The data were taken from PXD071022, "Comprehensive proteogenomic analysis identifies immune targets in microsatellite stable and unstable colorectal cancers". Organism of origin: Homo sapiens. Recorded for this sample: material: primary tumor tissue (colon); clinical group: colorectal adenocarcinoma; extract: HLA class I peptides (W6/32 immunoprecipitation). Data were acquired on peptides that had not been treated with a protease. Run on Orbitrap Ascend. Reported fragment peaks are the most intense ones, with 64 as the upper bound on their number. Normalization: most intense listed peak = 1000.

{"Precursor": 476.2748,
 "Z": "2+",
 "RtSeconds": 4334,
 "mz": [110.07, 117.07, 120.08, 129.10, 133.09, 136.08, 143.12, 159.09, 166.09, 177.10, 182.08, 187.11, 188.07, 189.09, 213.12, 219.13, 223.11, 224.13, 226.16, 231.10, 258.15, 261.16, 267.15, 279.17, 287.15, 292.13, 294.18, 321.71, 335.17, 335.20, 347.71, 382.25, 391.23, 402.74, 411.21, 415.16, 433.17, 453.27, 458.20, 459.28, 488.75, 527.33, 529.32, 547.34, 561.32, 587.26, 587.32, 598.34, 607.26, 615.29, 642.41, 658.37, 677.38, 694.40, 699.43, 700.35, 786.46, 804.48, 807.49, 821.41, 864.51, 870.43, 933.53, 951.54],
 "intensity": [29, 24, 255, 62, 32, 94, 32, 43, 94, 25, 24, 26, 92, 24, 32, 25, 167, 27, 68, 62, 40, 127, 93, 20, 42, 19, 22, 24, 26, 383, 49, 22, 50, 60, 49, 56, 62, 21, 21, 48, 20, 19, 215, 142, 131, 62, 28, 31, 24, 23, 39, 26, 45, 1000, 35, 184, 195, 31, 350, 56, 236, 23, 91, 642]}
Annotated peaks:
166.09: y1
294.18: y2
391.23: y3
547.34: y4
694.40: y5
347.71: y5²⁺
807.49: y6
864.51: y7
258.15: b3
561.32: b5
658.37: b6
786.46: b7
529.32: y4-H2O
677.38: y5-NH3
117.07: a2
951.54: prec
226.16: internal-PK
261.16: internal-IF
382.25: internal-RPK
120.08: imm. F
Peptide matches: {"SGIFRPKF": "very high, 99%"}
Chemical formula: C46H70N12O10
Precursor mass error: +1.3 ppm
Intensity explained: 61%
Backbone bonds with an ion: 7 of 7
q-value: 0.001
Taxon: Homo sapiens
Order not fixed by the main ion series: none